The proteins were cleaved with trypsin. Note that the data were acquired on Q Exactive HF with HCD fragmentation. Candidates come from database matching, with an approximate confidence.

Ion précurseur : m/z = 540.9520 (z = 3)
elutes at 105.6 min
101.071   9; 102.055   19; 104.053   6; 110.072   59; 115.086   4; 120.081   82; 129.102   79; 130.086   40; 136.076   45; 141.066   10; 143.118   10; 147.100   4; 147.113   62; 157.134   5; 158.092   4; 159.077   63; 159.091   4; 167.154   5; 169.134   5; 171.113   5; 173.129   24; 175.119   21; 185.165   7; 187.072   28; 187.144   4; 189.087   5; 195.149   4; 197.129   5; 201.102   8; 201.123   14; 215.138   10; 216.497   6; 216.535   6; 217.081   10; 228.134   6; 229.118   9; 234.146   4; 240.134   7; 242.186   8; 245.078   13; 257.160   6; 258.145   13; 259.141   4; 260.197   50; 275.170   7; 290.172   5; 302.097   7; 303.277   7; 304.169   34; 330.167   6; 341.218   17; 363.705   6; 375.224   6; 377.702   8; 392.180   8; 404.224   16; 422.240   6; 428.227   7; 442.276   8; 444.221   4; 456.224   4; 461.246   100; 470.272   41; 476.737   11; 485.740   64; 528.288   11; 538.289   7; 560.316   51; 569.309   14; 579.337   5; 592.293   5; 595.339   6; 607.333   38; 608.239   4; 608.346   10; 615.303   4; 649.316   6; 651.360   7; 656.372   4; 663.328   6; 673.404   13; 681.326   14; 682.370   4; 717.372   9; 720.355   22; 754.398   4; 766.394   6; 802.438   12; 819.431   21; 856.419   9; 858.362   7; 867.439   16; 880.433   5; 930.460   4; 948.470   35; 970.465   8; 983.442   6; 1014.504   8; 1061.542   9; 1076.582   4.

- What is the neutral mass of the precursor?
  The calculation (m/z − 1.00728) × 3 returns 1619.834 Da.

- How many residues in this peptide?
  The peptide has 13 residues.

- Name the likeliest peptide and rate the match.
  #1 RALEHFTDLYDIK: very strong

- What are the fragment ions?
  immonium E = 102.06, immonium H = 110.07, immonium F = 120.08, y(1)-H2O = 129.10, y(1)-NH3 = 130.09, immonium Y = 136.08, y(1) = 147.11, y(2)-H2O = 242.19, y(2) = 260.20, b(5)++ = 304.17, internal TDL = 330.17, y(3) = 375.22, b(6)++ = 377.70, internal DLY = 392.18, b(7)++ = 428.23, a(4) = 442.28, b(4) = 470.27, b(8)-H2O++ = 476.74, b(8)++ = 485.74, y(4) = 538.29, a(5) = 579.34, b(5) = 607.33, b(10)-NH3++ = 615.30, b(11)++ = 681.33, b(6) = 754.40, y(6) = 766.39, y(7) = 867.44, b(8) = 970.47, y(8) = 1014.50

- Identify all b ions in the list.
  b4, b5, b6, b7, b8 and b11.

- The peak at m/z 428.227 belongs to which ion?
  m/z 428.227 is labelled b(7)++, which refers to the first 7 residues (RALEHFT), charge 2+.

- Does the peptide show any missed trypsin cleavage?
  Number missed: 1, directly after R1.

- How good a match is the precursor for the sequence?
  Compared with the calculated m/z (540.9509), the error amounts to +2.1 ppm.